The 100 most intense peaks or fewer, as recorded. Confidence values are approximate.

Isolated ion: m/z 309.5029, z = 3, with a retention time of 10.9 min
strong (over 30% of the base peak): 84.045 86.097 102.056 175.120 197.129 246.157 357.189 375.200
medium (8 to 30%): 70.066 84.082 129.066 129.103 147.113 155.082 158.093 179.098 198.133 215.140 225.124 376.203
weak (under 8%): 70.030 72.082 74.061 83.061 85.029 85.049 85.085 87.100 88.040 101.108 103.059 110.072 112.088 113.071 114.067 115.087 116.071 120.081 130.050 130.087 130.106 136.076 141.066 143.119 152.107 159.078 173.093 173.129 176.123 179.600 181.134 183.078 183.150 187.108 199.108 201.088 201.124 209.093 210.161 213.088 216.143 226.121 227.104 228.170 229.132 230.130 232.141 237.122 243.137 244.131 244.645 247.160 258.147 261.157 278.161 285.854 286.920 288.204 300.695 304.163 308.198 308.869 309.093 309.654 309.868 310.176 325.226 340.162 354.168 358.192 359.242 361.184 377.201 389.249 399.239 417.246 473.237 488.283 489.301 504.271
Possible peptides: not identified
Measured neutral mass: 925.487 Da

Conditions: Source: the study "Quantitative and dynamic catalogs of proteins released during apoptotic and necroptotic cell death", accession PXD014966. The sample originates from Homo sapiens. Sample details: time: 7 h; method: label-free. Digestion enzyme: trypsin. The fragmentation method was HCD.